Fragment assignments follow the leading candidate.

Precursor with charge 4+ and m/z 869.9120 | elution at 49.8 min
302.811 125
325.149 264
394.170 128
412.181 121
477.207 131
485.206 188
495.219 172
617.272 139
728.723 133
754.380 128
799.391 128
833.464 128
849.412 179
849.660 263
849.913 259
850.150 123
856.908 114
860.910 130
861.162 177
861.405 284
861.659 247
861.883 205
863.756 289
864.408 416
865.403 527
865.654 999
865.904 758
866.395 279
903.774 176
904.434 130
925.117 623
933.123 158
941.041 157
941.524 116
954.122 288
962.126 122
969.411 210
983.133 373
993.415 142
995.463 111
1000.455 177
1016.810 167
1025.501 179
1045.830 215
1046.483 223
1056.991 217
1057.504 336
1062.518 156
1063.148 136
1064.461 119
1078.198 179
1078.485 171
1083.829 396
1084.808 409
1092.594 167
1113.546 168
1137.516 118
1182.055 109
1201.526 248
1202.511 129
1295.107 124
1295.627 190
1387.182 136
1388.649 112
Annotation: 325.149 = b3-NH3; 412.181 = b4-NH3; 617.272 = b12-H2O^2+; 863.756 = y23^3+; 865.403 = precursor-H2O^4+; 865.654 = precursor-NH3^4+; 865.904 = precursor-NH3^4+ 13C; 925.117 = y25^3+; 954.122 = y26^3+; 983.133 = y27^3+; 993.415 = y9; 1000.455 = y18^2+; 1016.810 = y28^3+; 1045.830 = y29^3+; 1056.991 = y19^2+; 1064.461 = y10; 1083.829 = y30^3+; 1113.546 = y20^2+; 1182.055 = y21^2+; 1201.526 = y11; 1295.107 = y23^2+; 1387.182 = y25^2+
Sequences that fit:
#1 QVNSTSSPSPEHLLAEDRVLDHAEENNAAM(+15.99)AK (prob. 0.90)
Bonds covered: 14 of 31 | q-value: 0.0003 | Order not shown by the fragments: Q1-V2, P8-S9, P10-E11, A15-D21, E24-K32

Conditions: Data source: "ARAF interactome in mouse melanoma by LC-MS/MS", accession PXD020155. The sample was prepared from Mus musculus. The sample: strain: NRAS-mutated mouse melanoma cells; material: cultured melanoma cells; medium: HAM F-12 with 10% fetal bovine serum; extract: anti-ARAF immunoprecipitation, on-bead tryptic digest. Protease for the digest: trypsin. The measurements used Q Exactive HF-X as the mass spectrometer and HCD for fragmentation.